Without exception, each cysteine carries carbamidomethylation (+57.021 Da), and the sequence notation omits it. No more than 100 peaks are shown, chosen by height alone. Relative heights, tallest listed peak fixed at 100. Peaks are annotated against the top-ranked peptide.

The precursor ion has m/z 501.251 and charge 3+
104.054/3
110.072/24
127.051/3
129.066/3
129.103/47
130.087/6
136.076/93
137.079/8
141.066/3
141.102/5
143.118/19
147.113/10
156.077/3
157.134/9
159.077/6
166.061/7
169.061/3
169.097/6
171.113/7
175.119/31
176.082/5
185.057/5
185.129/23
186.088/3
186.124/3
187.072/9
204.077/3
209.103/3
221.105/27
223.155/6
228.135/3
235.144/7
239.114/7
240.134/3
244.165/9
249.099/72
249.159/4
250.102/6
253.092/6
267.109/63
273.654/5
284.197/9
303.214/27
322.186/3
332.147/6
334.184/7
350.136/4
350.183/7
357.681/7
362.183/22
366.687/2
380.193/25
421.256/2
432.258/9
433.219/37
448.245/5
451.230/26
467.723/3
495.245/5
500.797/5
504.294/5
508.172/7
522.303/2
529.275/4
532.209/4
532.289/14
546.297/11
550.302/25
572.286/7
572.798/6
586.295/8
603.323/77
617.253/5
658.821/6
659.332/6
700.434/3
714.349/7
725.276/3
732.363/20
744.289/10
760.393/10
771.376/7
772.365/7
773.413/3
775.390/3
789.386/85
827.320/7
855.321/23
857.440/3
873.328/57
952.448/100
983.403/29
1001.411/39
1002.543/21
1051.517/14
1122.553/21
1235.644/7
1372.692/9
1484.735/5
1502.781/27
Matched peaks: 175.119 y1 +R | 303.214 y2 +K | 432.258 y3 +E | 546.297 y4 +N | 273.654 y4^2 | 603.323 y5 +G | 732.363 y6 +E | 366.687 y6^2 | 789.386 y7 +G | 952.448 y8 +Y | 1051.517 y9 +V | 1122.553 y10 +A | 1235.644 y11 +I | 1372.692 y12 +H | 267.109 b2 +EH | 380.193 b3 +I | 451.230 b4 +A | 550.302 b5 +V | 529.275 y4-NH3 | 586.295 y5-NH3 | 714.349 y6-H2O | 357.681 y6-H2O^2 | 771.376 y7-H2O | 772.365 y7-NH3 | 467.723 y8-H2O^2 | 249.099 b2-H2O | 362.183 b3-H2O | 433.219 b4-H2O | 532.289 b5-H2O | 239.114 a2 | 522.303 a5 | 495.245 prec-H2O^3 | 143.118 int. AV-CO | 157.134 int. IA-CO | 159.077 int. GE-CO | 169.061 int. GE-H2O | 171.113 int. AV | 185.129 int. IA | 187.072 int. GE | 284.197 int. IAV | 322.186 int. HIA | 350.136 int. YGE | 421.256 int. HIAV | 110.072 imm H | 136.076 imm Y | 137.079 imm Y+i | 250.102 b2-H2O+i
Candidates: {"EHIAVYGEGNEKR": "99%"}
Mods: none
Matched intensity: 66%

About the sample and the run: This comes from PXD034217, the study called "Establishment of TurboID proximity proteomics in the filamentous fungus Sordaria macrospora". Material from Sordaria macrospora was analysed. Mycelium ground in liquid nitrogen, lysed, SDS-denatured; biotinylated proteins enriched on Strep-Tactin Sepharose, short SDS-PAGE, in-gel trypsin digest, C18 StageTips; nanoLC C18 50 cm, Q Exactive HF, HCD, label-free quantification (MaxQuant). The sample: material: mycelium; medium: Sordaria Westergaard's medium with 50 nM biotin and 40 mg/L arginine; time: 4 days growth; treatment: biotin boost 10 µM, 30 min; extract: biotin affinity purification (Strep-Tactin). enzyme=trypsin. What were the spectra measured on? Q Exactive HF. These are deconvoluted peaks, so an ion of higher charge, the precursor included, can appear at its 1+ m/z.